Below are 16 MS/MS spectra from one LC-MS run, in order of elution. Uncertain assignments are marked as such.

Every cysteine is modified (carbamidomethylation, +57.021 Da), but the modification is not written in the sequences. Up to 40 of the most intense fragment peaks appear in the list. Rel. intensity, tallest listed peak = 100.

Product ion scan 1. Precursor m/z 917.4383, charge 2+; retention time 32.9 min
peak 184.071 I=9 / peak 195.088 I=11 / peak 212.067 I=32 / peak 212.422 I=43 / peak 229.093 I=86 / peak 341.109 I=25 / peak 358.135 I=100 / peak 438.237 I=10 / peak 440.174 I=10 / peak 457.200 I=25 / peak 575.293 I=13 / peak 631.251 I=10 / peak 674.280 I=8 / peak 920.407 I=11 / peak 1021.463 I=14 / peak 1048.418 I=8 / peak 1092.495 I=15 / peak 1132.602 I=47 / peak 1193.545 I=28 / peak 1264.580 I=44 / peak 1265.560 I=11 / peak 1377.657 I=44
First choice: NNEVLATATTDEFGH(ox)AK - 70%
Marked peaks: b2-NH3 (212.067) | b2 (229.093) | b3-NH3 (341.109) | b3 (358.135) | b4-NH3 (440.174) | b4 (457.200) | y5 (575.293) | y8 (920.407) | y9 (1021.463) | y10 (1092.495) | y11 (1193.545) | y12 (1264.580) | y13 (1377.657)

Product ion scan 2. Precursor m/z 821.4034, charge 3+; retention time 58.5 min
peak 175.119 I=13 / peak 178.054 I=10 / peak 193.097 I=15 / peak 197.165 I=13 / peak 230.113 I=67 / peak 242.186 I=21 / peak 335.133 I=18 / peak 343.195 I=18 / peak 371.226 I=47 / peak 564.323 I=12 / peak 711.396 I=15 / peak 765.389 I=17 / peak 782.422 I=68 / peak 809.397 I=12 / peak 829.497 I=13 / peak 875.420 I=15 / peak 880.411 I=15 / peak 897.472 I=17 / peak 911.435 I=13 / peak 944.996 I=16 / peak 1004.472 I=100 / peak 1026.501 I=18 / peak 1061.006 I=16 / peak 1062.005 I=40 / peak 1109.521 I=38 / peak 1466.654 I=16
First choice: LKELGYNLGDNAM(ox)EDAFNRFK picked at isotope +1 - 90%
Marked peaks: b2 (242.186) | internal-GYN (335.133) | b3 (371.226) | y4 (564.323) | y5 (711.396) | y6-NH3 (765.389) | y6 (782.422) | y7 (897.472) | y8 (1026.501)

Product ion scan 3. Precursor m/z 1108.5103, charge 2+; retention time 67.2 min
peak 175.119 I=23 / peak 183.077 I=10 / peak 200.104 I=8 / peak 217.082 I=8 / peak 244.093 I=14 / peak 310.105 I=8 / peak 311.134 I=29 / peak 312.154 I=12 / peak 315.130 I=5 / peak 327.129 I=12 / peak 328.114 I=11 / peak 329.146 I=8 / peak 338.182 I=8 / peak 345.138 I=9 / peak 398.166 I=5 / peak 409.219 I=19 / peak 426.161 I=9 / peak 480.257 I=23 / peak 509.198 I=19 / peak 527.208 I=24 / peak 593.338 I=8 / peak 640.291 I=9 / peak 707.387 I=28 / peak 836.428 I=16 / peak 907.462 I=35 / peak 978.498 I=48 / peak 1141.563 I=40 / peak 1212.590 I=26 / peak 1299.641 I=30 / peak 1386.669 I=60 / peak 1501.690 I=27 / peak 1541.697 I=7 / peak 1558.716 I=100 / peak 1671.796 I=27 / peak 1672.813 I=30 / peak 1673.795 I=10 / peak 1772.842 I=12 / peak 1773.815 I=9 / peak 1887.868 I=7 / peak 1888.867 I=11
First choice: Q(deam)AQDTLGEASAYASENLGAYR - 55%; or QAQ(deam)DTLGEASAYASENLGAYR - 35%
Marked peaks (top candidate): y1 (175.119) | b2-H2O (183.077) | b3-H2O (311.134) | internal-AQD (315.130) | internal-QDT-H2O (327.129) | b3 (329.146) | y2 (338.182) | internal-QDT (345.138) | y3 (409.219) | b4-H2O (426.161) | b5-H2O (527.208) | b6-H2O (640.291) | y14 (1501.690) | y15-NH3 (1541.697) | y15 (1558.716) | y16 (1671.796) | y16 isotope (1672.813) | y17 (1772.842) | y18 (1887.868) | y18 isotope (1888.867)

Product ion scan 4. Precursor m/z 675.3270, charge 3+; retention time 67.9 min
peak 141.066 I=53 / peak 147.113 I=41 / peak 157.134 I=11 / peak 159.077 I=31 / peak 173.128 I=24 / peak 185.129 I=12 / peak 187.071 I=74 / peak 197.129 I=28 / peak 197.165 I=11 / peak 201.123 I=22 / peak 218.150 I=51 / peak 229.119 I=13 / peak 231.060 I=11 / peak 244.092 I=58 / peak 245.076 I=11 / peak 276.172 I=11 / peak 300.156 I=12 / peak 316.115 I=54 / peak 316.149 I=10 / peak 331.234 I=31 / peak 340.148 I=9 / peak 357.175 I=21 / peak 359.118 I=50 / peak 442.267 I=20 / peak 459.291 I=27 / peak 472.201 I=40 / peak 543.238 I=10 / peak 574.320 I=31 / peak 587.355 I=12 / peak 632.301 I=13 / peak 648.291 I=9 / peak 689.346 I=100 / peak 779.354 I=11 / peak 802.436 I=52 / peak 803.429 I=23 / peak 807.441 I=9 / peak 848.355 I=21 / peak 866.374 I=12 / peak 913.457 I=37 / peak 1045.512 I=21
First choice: not identified

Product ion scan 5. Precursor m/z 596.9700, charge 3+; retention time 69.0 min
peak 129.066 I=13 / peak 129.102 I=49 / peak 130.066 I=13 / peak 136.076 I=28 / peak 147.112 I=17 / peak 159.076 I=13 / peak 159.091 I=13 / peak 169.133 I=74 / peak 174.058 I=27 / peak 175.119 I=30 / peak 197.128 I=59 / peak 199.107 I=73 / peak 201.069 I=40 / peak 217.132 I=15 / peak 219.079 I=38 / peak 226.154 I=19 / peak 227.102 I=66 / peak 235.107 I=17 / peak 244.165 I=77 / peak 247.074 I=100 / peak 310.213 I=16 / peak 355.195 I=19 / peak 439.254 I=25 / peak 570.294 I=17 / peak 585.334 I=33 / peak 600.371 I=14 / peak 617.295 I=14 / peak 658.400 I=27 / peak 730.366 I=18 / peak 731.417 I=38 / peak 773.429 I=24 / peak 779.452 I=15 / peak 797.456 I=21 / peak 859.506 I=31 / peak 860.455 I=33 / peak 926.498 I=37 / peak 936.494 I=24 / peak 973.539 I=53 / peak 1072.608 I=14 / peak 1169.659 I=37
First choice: MEFPN(deam)PVIEMKVEPK - 85%; or MEFPNPVIEMKVEPK picked at isotope +1 - 5%
Marked peaks (top candidate): y1-H2O (129.102) | y1 (147.112) | y2-H2O (226.154) | y2 (244.165) | internal-PVI (310.213) | y3-H2O (355.195) | internal-PVIE (439.254) | internal-PVIEM (570.294) | y10++ (585.334) | y5 (600.371) | y6 (731.417) | y7 (860.455) | y8 (973.539) | y9 (1072.608) | y10 (1169.659)

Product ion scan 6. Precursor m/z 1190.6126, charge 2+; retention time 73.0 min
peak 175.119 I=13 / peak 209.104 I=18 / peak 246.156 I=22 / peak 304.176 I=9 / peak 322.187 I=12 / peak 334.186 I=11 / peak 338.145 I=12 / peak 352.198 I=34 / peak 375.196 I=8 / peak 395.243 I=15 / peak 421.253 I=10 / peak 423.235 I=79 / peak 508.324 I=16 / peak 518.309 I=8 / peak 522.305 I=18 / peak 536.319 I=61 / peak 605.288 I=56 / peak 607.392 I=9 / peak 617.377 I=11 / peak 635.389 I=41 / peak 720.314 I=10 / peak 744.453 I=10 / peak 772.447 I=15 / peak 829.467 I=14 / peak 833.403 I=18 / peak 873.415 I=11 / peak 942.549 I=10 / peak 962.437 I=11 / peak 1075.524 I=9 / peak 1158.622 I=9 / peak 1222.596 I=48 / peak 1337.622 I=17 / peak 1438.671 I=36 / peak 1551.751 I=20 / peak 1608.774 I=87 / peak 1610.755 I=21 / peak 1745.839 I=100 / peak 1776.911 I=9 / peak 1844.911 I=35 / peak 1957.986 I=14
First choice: unidentified

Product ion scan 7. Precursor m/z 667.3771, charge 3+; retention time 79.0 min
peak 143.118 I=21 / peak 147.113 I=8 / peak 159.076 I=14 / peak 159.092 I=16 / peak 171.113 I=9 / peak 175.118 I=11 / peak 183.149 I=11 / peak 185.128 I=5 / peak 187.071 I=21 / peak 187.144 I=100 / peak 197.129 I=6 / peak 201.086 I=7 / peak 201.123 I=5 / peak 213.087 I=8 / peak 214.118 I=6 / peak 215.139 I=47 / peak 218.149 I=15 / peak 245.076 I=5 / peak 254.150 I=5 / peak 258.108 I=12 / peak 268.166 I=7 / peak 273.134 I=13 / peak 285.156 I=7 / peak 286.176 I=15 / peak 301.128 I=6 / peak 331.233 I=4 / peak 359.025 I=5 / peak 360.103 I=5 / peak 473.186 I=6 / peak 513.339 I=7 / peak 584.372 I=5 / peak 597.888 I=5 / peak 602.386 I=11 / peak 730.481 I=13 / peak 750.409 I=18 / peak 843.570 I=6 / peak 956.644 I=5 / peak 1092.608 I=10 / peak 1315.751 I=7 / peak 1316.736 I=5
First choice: no reliable match

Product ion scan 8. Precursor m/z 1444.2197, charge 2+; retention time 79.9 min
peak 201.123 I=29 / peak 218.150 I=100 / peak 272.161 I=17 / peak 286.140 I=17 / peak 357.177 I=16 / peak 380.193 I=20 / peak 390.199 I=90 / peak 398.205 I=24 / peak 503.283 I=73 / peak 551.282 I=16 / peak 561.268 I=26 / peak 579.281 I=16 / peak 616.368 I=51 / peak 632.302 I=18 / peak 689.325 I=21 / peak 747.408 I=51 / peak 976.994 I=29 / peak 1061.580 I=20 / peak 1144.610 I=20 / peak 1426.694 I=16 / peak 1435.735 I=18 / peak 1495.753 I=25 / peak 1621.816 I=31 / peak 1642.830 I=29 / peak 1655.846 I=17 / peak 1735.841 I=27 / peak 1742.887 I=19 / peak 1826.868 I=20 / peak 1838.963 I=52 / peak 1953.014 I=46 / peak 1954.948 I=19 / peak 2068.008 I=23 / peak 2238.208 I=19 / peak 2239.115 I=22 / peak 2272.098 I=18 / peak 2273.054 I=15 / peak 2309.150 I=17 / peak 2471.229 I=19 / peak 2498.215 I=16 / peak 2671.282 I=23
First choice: unidentified

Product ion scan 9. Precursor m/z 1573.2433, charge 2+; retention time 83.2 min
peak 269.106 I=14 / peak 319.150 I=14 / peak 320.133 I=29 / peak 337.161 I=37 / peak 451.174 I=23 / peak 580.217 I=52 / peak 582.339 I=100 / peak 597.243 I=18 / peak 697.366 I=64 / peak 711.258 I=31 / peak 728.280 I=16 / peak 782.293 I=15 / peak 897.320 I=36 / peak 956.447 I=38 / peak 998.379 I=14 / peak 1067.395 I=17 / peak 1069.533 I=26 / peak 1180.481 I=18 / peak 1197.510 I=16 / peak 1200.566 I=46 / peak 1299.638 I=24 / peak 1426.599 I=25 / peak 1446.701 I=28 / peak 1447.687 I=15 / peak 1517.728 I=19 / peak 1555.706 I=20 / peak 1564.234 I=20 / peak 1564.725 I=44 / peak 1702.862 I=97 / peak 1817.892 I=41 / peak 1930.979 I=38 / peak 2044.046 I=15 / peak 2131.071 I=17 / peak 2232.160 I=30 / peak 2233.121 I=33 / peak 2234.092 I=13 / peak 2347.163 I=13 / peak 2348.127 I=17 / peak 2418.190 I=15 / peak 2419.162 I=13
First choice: unknown

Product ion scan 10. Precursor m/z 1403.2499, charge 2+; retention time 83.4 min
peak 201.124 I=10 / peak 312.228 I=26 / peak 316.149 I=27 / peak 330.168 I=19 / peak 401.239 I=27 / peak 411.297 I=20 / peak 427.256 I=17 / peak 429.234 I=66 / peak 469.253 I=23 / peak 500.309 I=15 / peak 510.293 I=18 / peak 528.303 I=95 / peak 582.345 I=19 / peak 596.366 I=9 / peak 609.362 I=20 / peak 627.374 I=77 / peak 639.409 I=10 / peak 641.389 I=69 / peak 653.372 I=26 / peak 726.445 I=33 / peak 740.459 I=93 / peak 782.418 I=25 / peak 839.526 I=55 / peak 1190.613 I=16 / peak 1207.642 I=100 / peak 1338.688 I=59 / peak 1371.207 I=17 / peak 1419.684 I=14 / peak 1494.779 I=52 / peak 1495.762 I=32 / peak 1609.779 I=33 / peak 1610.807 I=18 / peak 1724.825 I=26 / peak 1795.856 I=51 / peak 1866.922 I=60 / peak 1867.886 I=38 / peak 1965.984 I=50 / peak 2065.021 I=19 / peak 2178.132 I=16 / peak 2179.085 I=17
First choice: VTDIVVLVVAADDGVMPQTVEAINHAK picked at isotope +1 - 99%
Marked peaks: b2 (201.124) | internal-IVV (312.228) | b3 (316.149) | internal-TDI (330.168) | a4 (401.239) | internal-VVLV (411.297) | internal-DIVV (427.256) | b4 (429.234) | y4 (469.253) | a5 (500.309) | b5-H2O (510.293) | b5 (528.303) | y5 (582.345) | b6-H2O (609.362) | b6 (627.374) | y6 (653.372) | b7 (740.459) | y7 (782.418) | b8 (839.526) | y11-NH3 (1190.613) | y11 (1207.642) | y12 (1338.688) | y14 (1494.779) | y16 (1724.825) | y17 (1795.856) | y18 (1866.922) | y19 (1965.984) | y20 (2065.021) | y21 (2178.132)

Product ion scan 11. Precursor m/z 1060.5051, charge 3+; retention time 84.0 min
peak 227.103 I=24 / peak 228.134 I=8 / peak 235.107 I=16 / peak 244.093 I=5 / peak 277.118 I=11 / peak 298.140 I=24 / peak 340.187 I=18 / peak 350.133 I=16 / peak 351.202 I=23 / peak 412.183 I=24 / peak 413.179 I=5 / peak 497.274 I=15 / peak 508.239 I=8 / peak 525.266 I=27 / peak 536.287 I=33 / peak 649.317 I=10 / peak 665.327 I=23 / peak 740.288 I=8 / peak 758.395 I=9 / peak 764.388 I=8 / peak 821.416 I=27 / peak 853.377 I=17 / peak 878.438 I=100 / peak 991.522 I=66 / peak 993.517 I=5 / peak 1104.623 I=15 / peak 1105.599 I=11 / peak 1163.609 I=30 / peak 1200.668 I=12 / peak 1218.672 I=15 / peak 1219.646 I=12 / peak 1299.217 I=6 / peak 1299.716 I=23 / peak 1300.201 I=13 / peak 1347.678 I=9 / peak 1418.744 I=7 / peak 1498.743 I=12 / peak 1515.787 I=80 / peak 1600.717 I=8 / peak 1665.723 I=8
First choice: GM(ox)KEYDISFDNFEVPAVN(deam)LLGGVEGQGFK picked at isotope +2 - 75%; or GM(ox)KEYDISFDN(deam)FEVPAVNLLGGVEGQGFK picked at isotope +2 - 10%
Marked peaks (top candidate): internal-LGG (228.134) | internal-SF (235.107) | internal-FE (277.118) | internal-SFD (350.133) | y3 (351.202) | y5 (536.287) | y6 (665.327) | b6 (740.288) | y7 (764.388) | y8 (821.416) | b7 (853.377) | y9 (878.438) | y10 (991.522) | y11 (1104.623) | y12 (1219.646)

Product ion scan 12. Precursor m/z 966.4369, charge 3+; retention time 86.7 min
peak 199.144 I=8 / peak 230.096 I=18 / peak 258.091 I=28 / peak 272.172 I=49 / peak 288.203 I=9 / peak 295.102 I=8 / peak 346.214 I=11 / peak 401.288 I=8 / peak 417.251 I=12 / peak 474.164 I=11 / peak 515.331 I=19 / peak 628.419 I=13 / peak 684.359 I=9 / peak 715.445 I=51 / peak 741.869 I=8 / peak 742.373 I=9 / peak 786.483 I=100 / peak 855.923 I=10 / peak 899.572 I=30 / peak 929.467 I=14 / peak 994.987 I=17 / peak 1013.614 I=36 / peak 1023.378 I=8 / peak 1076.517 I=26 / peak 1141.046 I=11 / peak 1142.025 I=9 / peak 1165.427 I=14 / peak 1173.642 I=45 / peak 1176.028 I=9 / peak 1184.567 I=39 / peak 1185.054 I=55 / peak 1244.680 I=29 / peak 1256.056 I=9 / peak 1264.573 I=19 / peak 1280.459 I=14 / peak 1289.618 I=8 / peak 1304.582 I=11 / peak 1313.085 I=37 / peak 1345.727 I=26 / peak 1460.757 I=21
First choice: ASNPCSEYMFLDDTACNLASLNLLR with a sodium ion in place of a proton (+21.982 Da); the site is not settled - 90%
Marked peaks: internal-PC-CO (230.096) | internal-PC (258.091) | y2 (288.203) | y3 (401.288) | internal-PCSE (474.164) | y4 (515.331) | y5 (628.419) | y6 (715.445) | y7 (786.483) | y15++ (855.923) | y8 (899.572) | y16++ (929.467) | y17++ (994.987) | y9 (1013.614) | y18++ (1076.517) | y19++ (1141.046) | y10 (1173.642) | y20-NH3++ (1176.028) | y20++ (1184.567) | y11 (1244.680) | y21-NH3++ (1256.056) | y21++ (1264.573) | y22-NH3++ (1304.582) | y22++ (1313.085) | y12 (1345.727) | y13 (1460.757)

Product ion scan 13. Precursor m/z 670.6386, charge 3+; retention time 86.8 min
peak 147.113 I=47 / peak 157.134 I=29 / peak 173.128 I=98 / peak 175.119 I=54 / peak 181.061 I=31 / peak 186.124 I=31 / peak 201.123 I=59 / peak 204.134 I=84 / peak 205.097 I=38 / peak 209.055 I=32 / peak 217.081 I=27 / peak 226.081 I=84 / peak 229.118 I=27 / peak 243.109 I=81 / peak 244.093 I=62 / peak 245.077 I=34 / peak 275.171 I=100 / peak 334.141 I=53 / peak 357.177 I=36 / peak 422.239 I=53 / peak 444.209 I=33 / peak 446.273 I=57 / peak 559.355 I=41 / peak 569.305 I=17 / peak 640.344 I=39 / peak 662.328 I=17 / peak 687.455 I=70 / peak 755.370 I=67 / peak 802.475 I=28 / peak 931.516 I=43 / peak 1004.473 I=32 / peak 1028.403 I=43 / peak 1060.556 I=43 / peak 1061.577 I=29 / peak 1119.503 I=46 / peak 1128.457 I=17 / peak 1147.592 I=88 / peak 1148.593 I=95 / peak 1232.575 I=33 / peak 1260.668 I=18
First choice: NQMGFEALDNIDAFFAGK with a sodium ion in place of a proton (+21.982 Da) (unlocalised) - 90%
Marked peaks: y1 (147.113) | y2-H2O (186.124) | y2 (204.134) | b2-NH3 (226.081) | b2 (243.109) | y3 (275.171) | internal-GFE (334.141) | y4 (422.239) | y5 (569.305) | y6 (640.344) | y7 (755.370) | b9 (1028.403) | y10 (1119.503) | y11 (1232.575)

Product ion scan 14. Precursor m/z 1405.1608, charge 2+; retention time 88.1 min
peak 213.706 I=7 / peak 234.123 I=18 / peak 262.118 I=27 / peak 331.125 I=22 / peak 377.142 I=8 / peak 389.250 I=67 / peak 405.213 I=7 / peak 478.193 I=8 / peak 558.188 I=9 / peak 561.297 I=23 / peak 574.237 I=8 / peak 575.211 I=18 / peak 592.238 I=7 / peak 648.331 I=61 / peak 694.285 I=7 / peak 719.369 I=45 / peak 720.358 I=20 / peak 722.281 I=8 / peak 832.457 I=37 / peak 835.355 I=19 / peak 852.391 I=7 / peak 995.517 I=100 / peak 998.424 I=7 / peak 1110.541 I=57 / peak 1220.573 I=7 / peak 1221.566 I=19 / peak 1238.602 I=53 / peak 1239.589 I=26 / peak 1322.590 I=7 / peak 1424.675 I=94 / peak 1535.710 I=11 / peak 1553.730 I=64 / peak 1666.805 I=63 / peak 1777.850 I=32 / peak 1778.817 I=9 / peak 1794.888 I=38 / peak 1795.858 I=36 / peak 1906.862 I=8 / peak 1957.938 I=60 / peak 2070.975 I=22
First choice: NFTNDFLYQLEWQDYLASGDLSR(me) - 60%; or NFTNDFLYQLEWQDYLASGD(me)LSR - 25%
Marked peaks (top candidate): a2 (234.123) | b2 (262.118) | internal-TND (331.125) | y3 (389.250) | internal-LYQ (405.213) | internal-FTND (478.193) | y5 (561.297) | b5-NH3 (575.211) | b5 (592.238) | y6 (648.331) | y7 (719.369) | b6-NH3 (722.281) | y8 (832.457) | b7-NH3 (835.355) | b7 (852.391) | y9 (995.517) | b8-NH3 (998.424) | y10 (1110.541) | y11-H2O (1220.573) | y11-NH3 (1221.566) | y11 (1238.602) | y12 (1424.675) | y13-H2O (1535.710) | y13 (1553.730) | y14 (1666.805) | y15-NH3 (1777.850) | y15 (1794.888) | y16 (1957.938)

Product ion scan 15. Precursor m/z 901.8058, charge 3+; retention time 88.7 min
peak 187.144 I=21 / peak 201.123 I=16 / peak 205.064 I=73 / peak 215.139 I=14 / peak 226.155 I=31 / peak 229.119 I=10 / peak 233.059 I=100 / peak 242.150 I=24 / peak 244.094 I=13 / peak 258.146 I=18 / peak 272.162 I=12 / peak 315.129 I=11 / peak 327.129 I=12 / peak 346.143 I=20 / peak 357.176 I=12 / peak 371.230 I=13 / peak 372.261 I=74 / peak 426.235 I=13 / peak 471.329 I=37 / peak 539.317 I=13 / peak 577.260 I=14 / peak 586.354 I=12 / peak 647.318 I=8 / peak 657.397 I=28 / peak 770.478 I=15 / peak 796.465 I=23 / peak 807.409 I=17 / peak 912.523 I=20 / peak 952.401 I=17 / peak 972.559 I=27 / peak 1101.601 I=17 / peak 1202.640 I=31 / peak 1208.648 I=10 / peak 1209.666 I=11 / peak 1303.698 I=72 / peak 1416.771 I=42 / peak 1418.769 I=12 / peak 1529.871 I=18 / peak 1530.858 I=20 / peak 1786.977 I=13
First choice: no confident match

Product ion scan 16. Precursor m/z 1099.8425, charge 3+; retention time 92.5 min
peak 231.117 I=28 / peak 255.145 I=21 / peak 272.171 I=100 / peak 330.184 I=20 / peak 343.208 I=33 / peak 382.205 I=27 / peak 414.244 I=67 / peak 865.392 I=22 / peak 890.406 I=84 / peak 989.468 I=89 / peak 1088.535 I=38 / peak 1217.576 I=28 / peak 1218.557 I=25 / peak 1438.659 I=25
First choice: VMVSEIDPICALQ(deam)AAMEGYEVVTMEDAAPR picked at isotope +1 - 55%; or VMVSEIDPICALQAAMEGYEVVTMEDAAPR picked at isotope +2 - 35%
Marked peaks (top candidate): b2 (231.117) | y2-NH3 (255.145) | y2 (272.171) | b3 (330.184) | y3 (343.208) | y4 (414.244) | y8 (890.406) | y9 (989.468) | y10 (1088.535) | y11 (1217.576)

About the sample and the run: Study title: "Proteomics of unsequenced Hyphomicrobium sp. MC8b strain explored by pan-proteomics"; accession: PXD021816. The sample was obtained from Hyphomicrobium sp. MC8b. Cell pellets lysed in LDS buffer with bead beating; short SDS-PAGE, single gel band in-gel trypsin digestion; nanoLC C18 90-min gradient on Q Exactive HF, Top20 data-dependent HCD, label-free quantification. Sample conditions: strain: MC8b; material: cells; medium: mineral minimal medium; time: exponential phase; genome: PRJEB40967. Protease for the digest: trypsin. Instrument used: Q Exactive HF.